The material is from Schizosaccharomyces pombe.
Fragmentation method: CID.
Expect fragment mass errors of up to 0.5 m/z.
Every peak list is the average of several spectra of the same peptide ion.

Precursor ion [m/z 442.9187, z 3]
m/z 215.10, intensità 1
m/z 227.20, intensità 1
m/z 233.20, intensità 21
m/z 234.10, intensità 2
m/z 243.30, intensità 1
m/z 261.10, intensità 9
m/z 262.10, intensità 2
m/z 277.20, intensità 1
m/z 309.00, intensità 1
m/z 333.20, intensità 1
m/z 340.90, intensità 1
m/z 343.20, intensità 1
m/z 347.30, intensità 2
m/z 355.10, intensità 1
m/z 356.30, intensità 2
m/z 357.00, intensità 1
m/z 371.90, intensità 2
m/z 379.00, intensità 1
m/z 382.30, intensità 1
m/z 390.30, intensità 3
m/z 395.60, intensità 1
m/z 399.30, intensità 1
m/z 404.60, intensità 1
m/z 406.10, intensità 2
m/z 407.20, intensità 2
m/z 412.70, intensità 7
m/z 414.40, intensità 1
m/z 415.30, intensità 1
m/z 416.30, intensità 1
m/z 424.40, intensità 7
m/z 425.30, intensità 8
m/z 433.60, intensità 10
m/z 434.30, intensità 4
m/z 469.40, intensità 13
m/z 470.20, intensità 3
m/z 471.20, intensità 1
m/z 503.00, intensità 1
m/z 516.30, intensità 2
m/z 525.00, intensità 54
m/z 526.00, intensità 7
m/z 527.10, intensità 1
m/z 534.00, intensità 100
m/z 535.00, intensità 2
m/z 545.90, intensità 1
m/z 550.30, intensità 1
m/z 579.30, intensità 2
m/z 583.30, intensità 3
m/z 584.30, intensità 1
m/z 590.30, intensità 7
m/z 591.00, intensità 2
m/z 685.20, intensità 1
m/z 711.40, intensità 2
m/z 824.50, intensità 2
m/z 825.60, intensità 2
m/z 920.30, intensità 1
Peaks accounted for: 583.30 -> y5, 711.40 -> y6, 824.50 -> y7, 412.70 -> y7++, 469.40 -> y8++, 534.00 -> y9++, 590.30 -> y10++, 261.10 -> b2, 390.30 -> b3, 591.00 -> b10++, 347.30 -> y6-H2O++, 233.20 -> a2, 525.00 -> y9-H2O++ or b9-NH3++, 584.30 -> y5 isotope
Putative peptide: FIELLQIHADK
Estimated confidence: 99%
Modified residues: none
Molecular formula: C62H99N15O17
Calculated monoisotopic mass: 1325.7343 Da
Bonds covered: 7 of 10
Residues the ladder does not order: I7-D10